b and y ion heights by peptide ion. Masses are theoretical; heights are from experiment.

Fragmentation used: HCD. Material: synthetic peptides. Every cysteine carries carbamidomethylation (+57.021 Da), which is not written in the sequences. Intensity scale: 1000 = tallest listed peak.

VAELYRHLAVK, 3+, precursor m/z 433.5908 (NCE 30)
600.348   1000 = y10(2+)
147.113   516 = y1
564.830   393 = y9(2+)
171.113   177 = b2
246.181   149 = y2
500.309   110 = y8(2+)
317.218   108 = y3
527.296   100 = b9(2+)
1053.584   78 = b9
443.767   58 = y7(2+)
982.547   48 = b8

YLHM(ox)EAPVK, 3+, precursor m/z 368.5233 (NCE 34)
147.113   1000 = y1
414.208   906 = y7(2+)
414.214   906 = b3
343.234   816 = y3
246.181   294 = y2
543.314   199 = y5
414.271   188 = y4
172.121   121 = y3(2+)
381.168   96 = b6(2+)
561.249   85 = b4
761.329   70 = b6

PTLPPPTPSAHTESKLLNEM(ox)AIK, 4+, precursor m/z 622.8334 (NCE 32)
694.030   1000 = y19(3+)
726.381   773 = y20(3+)
199.108   608 = b2
892.964   479 = y16(2+)
147.113   312 = y1
1040.541   276 = y19(2+)
992.014   244 = y18(2+)
834.439   210 = y7
721.355   201 = y6
312.192   199 = b3
595.645   178 = y16(3+)
409.245   165 = b4
607.312   120 = y5
506.297   116 = b5
510.605   110 = y13(3+)
696.874   85 = y12(2+)
260.197   75 = y2

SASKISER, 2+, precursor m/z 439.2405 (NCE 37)
504.278   1000 = y4
175.119   915 = y1
719.405   534 = y6
391.194   461 = y3
159.076   324 = b2
632.373   206 = y5
360.206   91 = y6(2+)
316.690   80 = y5(2+)
304.162   60 = y2
395.725   58 = y7(2+)
790.442   41 = y7

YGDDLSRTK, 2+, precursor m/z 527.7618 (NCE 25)
446.230   1000 = y8(2+)
491.294   819 = y4
604.378   683 = y5
891.453   682 = y8
417.719   640 = y7(2+)
451.146   563 = b4
834.432   514 = y7
719.405   495 = y6
221.092   484 = b2
336.119   481 = b3
360.206   205 = y6(2+)
147.113   157 = y1
248.160   156 = y2
564.230   151 = b5
807.363   147 = b7
908.411   144 = b8
404.262   136 = y3
454.709   45 = b8(2+)
651.262   30 = b6
302.692   26 = y5(2+)
404.185   18 = b7(2+)